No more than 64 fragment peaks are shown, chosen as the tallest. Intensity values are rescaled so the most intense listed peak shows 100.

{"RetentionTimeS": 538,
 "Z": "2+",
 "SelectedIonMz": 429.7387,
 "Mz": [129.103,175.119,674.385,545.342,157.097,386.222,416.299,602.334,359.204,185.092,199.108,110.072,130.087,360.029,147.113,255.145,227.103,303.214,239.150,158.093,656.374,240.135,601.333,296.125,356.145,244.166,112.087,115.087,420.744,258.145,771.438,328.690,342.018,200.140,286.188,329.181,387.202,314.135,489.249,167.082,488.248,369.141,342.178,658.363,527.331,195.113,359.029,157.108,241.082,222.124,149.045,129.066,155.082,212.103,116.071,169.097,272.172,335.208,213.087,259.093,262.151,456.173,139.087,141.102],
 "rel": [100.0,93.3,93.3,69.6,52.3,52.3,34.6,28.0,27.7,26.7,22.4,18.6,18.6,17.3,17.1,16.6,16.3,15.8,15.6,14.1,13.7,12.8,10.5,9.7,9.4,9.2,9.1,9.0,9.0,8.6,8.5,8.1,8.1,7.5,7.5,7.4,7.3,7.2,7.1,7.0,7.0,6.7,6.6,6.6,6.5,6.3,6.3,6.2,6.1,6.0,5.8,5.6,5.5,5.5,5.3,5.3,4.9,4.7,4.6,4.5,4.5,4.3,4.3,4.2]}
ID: SPEEIKR
Assignment confidence: almost certain
PTMs: none
Formula: C36H63N11O13
Monoisotopic mass: 857.4607 Da
Backbone bonds with an ion: 6 of 6
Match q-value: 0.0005
Protein match: 3-mercaptopyruvate sulfurtransferase (Mpst, Q99J99)
Observed mass: 857.463 Da
Order not fixed by the main ion series: none
Matched peaks: 112.087 (imm. R-NH3), 157.097 (a(2)), 157.108 (y(1)-H2O), 158.093 (y(1)-NH3), 167.082 (b(2)-H2O), 175.119 (y(1)), 185.092 (b(2)), 199.108 (internal PE-CO), 227.103 (internal PE), 241.082 (internal EE-H2O), 259.093 (internal EE), 286.188 (y(2)-NH3), 296.125 (b(3)-H2O), 303.214 (y(2)), 314.135 (b(3)), 328.690 (y(5)-H2O++), 329.181 (y(5)-NH3++), 356.145 (internal PEE), 386.222 (y(6)++), 416.299 (y(3)), 527.331 (y(4)-H2O), 545.342 (y(4)), 656.374 (y(5)-H2O), 674.385 (y(5)), 771.438 (y(6))

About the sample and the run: Species sampled: Mus musculus. The sample: strain: C57BL/6J; material: isolated lung alveolar type 2 cells; genotype: Sftpc I73T knock-in (I73T/CreERT). The peptides result from digestion with trypsin. Instrument: Q Exactive HF, HCD.